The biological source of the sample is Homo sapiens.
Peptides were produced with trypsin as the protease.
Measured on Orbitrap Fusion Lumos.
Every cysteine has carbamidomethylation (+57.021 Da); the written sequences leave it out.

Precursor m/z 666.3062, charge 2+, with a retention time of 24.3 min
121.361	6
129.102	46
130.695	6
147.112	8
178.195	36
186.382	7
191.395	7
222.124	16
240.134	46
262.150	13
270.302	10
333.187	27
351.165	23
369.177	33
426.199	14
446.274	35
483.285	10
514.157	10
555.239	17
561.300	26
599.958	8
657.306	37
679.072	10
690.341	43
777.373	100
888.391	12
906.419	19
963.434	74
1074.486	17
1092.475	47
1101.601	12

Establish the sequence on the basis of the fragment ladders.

Charge 2+ and m/z 666.3062 put the neutral mass of the precursor at 1330.598 Da.

For the y series, read from the C-terminus and start from water plus a proton (19.018):
y2 262.150: +243.132 = possibly D + K, or R + S (order not shown)
y3 333.187: +71.037 = A
y4 446.274: +113.087 = L/I
y5 561.300: +115.026 = D
y6 690.341: +129.041 = E
y7 777.373: +87.032 = S
y8 906.419: +129.046 = E
y9 963.434: +57.015 = G
y10 1092.475: +129.041 = E
Step from the last y ion to MH+: 239.13 = a gap that this step does not resolve

Reading from the N-terminal end, the b series starts at a proton (1.007):
b 240.134: +239.127 = a gap that this step does not resolve
b 369.177: +129.043 = E
b 426.199: +57.022 = G
b 555.239: +129.040 = E

The steps fix [239.127 Da]EGESEDLA[243.132 Da], where a mass stands for residues that they leave open. Leu and Ile weigh the same, so both are written L.

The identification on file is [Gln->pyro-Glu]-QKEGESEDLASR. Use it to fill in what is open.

The gap of 239.127 is [Gln->pyro-Glu]-QK, calculated 239.127.
The gap of 243.132 is SR, calculated 243.133.
Whole peptide: calculated 1330.600 Da, measured 1330.598.

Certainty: almost certain
Peak identities: 222.124 [b2-H2O] | 240.134 [b2] | 262.150 [y2] | 333.187 [y3] | 351.165 [b3-H2O] | 369.177 [b3] | 426.199 [b4] | 446.274 [y4] | 555.239 [b5] | 561.300 [y5] | 657.306 [parent-H2O++] | 690.341 [y6] | 777.373 [y7] | 888.391 [y8-H2O] | 906.419 [y8] | 963.434 [y9] | 1092.475 [y10]